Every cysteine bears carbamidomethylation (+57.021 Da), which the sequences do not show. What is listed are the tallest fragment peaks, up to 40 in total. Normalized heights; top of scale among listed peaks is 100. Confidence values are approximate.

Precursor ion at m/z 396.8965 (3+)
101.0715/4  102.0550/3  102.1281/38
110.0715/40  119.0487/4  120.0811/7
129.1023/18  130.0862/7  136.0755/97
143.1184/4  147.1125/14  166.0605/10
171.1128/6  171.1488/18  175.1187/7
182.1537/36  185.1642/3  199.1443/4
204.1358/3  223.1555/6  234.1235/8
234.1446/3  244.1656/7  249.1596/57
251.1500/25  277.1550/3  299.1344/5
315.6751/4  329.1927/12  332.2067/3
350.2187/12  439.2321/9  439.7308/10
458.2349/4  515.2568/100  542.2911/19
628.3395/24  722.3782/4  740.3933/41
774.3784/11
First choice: VVLHPTPNSPK
ID confidence: 99%
Calculated mass: 1187.6663 Da | Error: +1.2 ppm | Share of listed intensity explained: 30% | Bond coverage: 6 of 10 | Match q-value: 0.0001 | Residues the ladder does not order: P5-T6, P7-S9
Identified fragments:
ion	m/z
y1	147.1125
y2	244.1656
y5	542.2911
y7	740.3933
y8^2	439.2321
b2	199.1443
y1-H2O	129.1023
y1-NH3	130.0862
y7-H2O	722.3782
a2	171.1488
int(PNS)	299.1344
int(VLH)	350.2187
H immonium	110.0715
y8^2 iso1	439.7308

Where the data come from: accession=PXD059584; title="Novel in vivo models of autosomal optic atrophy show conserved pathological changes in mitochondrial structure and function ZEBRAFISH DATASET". Sample from Danio rerio. Conditions of this sample: material: larval heads. Protease: trypsin. Instrument used: Q Exactive. Note that fragments of known charge are reported as if singly charged.